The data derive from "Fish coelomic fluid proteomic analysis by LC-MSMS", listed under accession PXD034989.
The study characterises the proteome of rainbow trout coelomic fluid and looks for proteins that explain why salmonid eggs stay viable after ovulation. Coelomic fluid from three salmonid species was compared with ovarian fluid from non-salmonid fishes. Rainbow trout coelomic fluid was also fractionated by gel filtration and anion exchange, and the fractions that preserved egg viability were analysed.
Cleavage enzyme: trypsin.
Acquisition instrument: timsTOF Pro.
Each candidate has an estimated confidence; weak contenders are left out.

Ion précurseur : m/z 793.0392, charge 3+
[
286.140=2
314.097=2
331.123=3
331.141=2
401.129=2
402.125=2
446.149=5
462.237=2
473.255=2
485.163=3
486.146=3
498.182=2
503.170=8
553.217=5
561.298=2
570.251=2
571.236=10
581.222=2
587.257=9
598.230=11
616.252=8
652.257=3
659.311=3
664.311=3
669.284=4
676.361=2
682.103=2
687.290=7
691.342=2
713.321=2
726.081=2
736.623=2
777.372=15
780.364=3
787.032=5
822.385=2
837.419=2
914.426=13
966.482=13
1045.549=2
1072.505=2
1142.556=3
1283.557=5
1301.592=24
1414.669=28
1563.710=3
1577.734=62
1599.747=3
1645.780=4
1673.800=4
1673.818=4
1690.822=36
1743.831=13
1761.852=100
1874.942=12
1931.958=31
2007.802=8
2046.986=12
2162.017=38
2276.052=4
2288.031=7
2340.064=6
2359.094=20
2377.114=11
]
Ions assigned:
| m/z | ion |
|---|---|
| 462.237 | y4 |
| 561.298 | y5 +V |
| 777.372 | y7 +SE |
| 914.426 | y8 +H |
| 1301.592 | y11 +C(cam)NL |
| 1414.669 | y12 +I |
| 1577.734 | y13 +Y |
| 1690.822 | y14 +L |
| 1761.852 | y15 +A |
| 1874.942 | y16 +I |
| 1931.958 | y17 +G |
| 966.482 | y17(2+) |
| 2046.986 | y18 +D |
| 2162.017 | y19 +D |
| 2276.052 | y20 +N |
| 331.123 | b3 +TND |
| 446.149 | b4 +D |
| 503.170 | b5 +G |
| 616.252 | b6 +I |
| 687.290 | b7 +A |
| 1283.557 | y11-H2O |
| 780.364 | y13-H2O(2+) |
| 1673.800 | y14-NH3 |
| 1743.831 | y15-H2O |
| 1072.505 | y19-H2O(2+) |
| 314.097 | b3-NH3 |
| 485.163 | b5-H2O |
| 486.146 | b5-NH3 |
| 669.284 | b7-H2O |
| 787.032 | precursor-H2O(3+) |
| 2377.114 | precursor |
| 286.140 | int. DGI |
| 402.125 | int. NDDG |
Putative IDs: {"TNDDGIALYIC(cam)NLHSEVESAR": "99%"}
Mods: carbamidomethylation on C11 | Chemical formula: C99H157N29O37S | Calculated mass: 2376.1016 Da | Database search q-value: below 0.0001 | Order taken from the database: C11-L13, S15-E16, E18-R21